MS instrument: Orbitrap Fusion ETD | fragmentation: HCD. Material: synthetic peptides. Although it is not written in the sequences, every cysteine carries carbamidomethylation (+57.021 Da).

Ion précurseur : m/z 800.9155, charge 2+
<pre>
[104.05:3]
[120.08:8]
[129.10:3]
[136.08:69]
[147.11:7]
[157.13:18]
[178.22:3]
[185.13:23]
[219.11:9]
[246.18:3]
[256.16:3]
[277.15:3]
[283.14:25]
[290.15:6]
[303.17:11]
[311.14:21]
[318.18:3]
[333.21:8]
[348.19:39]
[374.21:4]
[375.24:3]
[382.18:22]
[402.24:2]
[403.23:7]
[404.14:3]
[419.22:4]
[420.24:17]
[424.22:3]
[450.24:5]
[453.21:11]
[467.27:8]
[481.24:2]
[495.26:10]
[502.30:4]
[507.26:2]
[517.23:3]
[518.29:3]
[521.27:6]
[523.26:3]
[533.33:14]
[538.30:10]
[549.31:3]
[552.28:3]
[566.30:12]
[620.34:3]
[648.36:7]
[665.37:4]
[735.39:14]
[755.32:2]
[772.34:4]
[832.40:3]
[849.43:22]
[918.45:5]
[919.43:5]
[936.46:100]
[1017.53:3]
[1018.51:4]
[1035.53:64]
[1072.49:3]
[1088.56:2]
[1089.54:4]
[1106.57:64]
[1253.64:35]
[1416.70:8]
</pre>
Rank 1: ALYFAVSNSDLSSVK
ID confidence: 0.99
Molecular formula: C72H113N17O24 | Calculated mass: 1599.8144 Da | Precursor error: +1.3 ppm | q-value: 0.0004 | Neutral mass: 1599.816 Da | Cleavage: one end was not made by the enzyme | Residues whose order the peaks leave open: A1-L2
Marked peaks: {"y(1)": 147.11, "y(2)": 246.18, "y(3)": 333.21, "y(4)": 420.24, "y(5)": 533.33, "y(6)": 648.36, "y(7)": 735.39, "y(8)": 849.43, "y(9)": 936.46, "y(10)": 1035.53, "y(11)": 1106.57, "y(12)": 1253.64, "y(13)": 1416.70, "b(2)": 185.13, "b(3)": 348.19, "b(4)": 495.26, "b(5)": 566.30, "b(6)": 665.37, "y(1)-18": 129.10, "y(4)-18": 402.24, "y(8)-17": 832.40, "y(9)-18": 918.45, "y(9)-17": 919.43, "y(10)-18": 1017.53, "y(10)-17": 1018.51, "y(11)-18": 1088.56, "y(11)-17": 1089.54, "a(2)": 157.13, "a(4)": 467.27, "a(5)": 538.30, "FA internal": 219.11, "LY internal": 277.15, "YF-28 internal": 283.14, "YF internal": 311.14, "FAV internal": 318.18, "YFA internal": 382.18, "SNSD internal": 404.14, "LYF internal": 424.22, "YFAV internal": 481.24, "Imm-F": 120.08, "Imm-Y": 136.08}